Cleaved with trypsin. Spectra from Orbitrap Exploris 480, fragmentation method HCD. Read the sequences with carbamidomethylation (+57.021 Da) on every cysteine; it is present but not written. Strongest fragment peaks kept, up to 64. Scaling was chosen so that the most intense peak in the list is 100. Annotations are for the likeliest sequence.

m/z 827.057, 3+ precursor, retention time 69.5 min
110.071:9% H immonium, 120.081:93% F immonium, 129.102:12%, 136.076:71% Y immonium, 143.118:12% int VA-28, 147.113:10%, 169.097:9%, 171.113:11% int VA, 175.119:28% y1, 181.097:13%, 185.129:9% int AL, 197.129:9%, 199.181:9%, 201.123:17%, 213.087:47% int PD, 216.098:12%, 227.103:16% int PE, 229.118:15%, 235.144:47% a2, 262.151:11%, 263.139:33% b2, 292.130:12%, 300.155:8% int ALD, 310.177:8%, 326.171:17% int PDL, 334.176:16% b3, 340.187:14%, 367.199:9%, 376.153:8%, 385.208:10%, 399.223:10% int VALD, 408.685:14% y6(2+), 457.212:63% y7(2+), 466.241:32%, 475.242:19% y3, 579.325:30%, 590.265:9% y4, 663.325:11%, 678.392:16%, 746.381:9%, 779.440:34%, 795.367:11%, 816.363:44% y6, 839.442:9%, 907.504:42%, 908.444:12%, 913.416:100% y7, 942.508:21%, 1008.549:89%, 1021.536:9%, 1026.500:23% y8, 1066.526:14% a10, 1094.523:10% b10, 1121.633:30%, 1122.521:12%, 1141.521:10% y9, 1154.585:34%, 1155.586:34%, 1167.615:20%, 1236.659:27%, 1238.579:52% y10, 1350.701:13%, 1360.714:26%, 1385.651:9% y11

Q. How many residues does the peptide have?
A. 21 residues.

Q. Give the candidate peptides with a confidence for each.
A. YVALDQDAFAFPDLPPEDYHR (0.99)
Apparently also in the isolation window: EVVGLPDPVGGGELWK (2+), giving y1 (147.113), b2 (229.118), b4 (385.208), y7 (746.381), y9 (942.508), y11 (1154.585)